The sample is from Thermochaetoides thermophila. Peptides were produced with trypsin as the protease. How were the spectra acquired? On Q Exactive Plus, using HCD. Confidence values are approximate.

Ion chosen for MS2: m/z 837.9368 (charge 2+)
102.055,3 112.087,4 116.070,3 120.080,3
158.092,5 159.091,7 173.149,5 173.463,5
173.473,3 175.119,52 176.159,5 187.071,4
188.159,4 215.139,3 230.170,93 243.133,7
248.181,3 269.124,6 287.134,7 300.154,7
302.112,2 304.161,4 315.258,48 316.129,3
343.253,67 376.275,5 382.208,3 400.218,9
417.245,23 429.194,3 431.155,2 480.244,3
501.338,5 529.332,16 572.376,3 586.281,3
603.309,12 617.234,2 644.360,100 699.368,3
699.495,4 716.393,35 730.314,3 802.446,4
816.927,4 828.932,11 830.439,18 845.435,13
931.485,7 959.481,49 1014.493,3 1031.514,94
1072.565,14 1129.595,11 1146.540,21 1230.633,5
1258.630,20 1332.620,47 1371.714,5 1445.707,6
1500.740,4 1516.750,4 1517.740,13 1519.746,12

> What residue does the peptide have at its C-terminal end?
That is arginine (R).

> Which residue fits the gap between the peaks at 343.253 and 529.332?
A difference of 186.079 is observed; it matches tryptophan (W), residue mass 186.079.

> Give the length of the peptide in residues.
Residue count: 11.

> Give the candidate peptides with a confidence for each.
  [TMT6plex]-IWDWELGELER (confidence 0.99)

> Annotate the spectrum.
175.119 = y1 | 304.161 = y2 | 417.245 = y3 | 603.309 = y5 | 716.393 = y6 | 845.435 = y7 | 1031.514 = y8 | 1146.540 = y9 | 1332.620 = y10 | 343.253 = b1 | 529.332 = b2 | 644.360 = b3 | 830.439 = b4 | 959.481 = b5 | 1072.565 = b6 | 1129.595 = b7 | 1258.630 = b8 | 1371.714 = b9 | 158.092 = y1-NH3 | 287.134 = y2-NH3 | 400.218 = y3-NH3 | 586.281 = y5-NH3 | 699.368 = y6-NH3 | 1014.493 = y8-NH3 | 315.258 = a1 | 501.338 = a2 | 802.446 = a4 | 931.485 = a5 | 1230.633 = a8 | 828.932 = parent-H2O++ | 187.071 = int(GE) | 215.139 = int(EL-CO) | 243.133 = int(EL) | 300.154 = int(ELG) | 302.112 = int(WD) | 316.129 = int(WE) | 429.194 = int(ELGE) | 431.155 = int(DWE) | 617.234 = int(WDWE) | 102.055 = immonium E | 112.087 = immonium R-NH3 | 159.091 = immonium W | 230.170 = cleaved tag

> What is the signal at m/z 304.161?
m/z 304.161 is due to y2, that is, the last 2 residues (ER), charge 1+.

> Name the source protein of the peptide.
Nuclear distribution protein PAC1 (PAC1, G0S3A8, Chaetomium thermophilum), residues 140 to 150.